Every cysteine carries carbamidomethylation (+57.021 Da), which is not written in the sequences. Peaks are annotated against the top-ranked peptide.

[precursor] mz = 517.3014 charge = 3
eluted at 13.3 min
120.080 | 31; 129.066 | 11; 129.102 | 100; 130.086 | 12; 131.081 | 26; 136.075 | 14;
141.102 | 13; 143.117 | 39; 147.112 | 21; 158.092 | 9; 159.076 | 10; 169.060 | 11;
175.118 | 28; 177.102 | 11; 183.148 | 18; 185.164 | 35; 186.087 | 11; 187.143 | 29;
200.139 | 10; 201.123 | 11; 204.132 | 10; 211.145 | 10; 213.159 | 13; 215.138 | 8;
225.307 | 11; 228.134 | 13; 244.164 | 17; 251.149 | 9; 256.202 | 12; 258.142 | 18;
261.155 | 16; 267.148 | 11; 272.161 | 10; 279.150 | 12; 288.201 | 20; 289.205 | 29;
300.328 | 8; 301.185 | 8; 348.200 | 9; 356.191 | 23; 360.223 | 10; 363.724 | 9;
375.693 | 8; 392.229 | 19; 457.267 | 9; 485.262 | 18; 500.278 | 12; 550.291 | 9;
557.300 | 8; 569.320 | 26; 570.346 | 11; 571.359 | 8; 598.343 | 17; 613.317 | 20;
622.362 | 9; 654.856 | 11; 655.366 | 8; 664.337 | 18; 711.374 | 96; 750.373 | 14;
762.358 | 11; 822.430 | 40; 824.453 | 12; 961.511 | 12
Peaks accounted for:
- 175.118: y(1) +R
- 557.300: y(5)
- 279.150: y(5) 2+
- 711.374: y(7) +PG
- 356.191: y(7) 2+
- 824.453: y(8) +I
- 961.511: y(9) +H
- 654.856: y(12) 2+ +PIH
- 363.724: b(6) 2+
- 158.092: y(1)-NH3
- 571.359: b(5)-H2O
Top hit: KLPIHHIPGPEGVR [90%]
PTMs: none
Molecular formula: C71H116N22O17
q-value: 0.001
Precursor neutral mass: 1548.882 Da

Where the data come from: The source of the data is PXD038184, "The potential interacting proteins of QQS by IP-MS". Species: Arabidopsis thaliana. The study looks for proteins that interact with QQS during Arabidopsis pollen development. Anther proteins from wild type and from plants overexpressing tagged QQS (35S:QQS-Flag or 35S:QQS-GFP) at flower stages 12-15 were immunoprecipitated with anti-Flag or GFP-Trap beads and analysed by mass spectrometry. Conditions of this sample: material: anthers; time: flower stage 12-15; extract: immunoprecipitate. Proteolytic enzyme: trypsin. Acquisition details: instrument LTQ, fragmentation HCD.